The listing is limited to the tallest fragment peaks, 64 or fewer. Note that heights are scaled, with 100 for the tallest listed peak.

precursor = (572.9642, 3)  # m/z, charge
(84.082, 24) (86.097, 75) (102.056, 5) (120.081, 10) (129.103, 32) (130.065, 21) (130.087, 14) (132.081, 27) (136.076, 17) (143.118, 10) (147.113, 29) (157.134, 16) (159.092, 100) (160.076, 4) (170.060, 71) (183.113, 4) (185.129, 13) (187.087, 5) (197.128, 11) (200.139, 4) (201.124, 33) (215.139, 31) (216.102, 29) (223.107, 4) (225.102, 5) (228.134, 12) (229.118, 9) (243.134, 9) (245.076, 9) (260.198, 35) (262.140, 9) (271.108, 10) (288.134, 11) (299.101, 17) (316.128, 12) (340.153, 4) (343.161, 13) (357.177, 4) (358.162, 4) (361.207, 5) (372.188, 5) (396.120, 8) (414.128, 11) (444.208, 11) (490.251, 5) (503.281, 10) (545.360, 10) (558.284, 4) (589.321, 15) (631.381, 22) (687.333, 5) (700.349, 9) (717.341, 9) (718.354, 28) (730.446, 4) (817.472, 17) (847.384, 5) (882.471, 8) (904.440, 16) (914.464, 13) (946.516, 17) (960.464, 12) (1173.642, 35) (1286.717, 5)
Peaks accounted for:
- 147.113: y1 +K
- 260.198: y2 +L
- 503.281: y4 +QD
- 631.381: y5 +K
- 730.446: y6 +V
- 817.472: y7 +S
- 946.516: y8 +E
- 1173.642: y11 +GGL
- 1286.717: y12 +I
- 316.128: b2 +WE
- 129.103: y1-H2O
- 130.087: y1-NH3
- 288.134: a2
- 228.134: internal IGG
- 343.161: internal DIGG
- 357.177: internal QDL
- 358.162: internal EDI
- 372.188: internal KQD
- 84.082: imm K-NH3
- 86.097: imm L/I
- 102.056: imm E
- 159.092: imm W
Interpretation: WEDIGGLESVKQDLK
Conf.: confident, 99%
Other candidates: none
Modified residues: none | Formula: C76H121N19O26 | Theoretical neutral mass: 1715.8730 Da | Precursor mass error: -1.3 ppm | Share of listed intensity explained: 47% | Bond coverage: 10 of 14 | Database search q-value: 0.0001 | Protein's organism: Verticillium dahliae | Measured neutral mass: 1715.871 Da | Order taken from the database: W1-E2, G5-L7, Q12-D13

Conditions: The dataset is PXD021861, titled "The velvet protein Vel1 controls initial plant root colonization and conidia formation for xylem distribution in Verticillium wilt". The sample derives from Verticillium dahliae JR2. Experimental condition: strain: JR2; material: mycelium; medium: potato dextrose medium; time: 72 h growth; extract: GFP-Trap affinity pull-down. The protein sample was treated with trypsin for digestion. The peptides were measured on Q Exactive HF. Note that fragments of known charge are reported as if singly charged.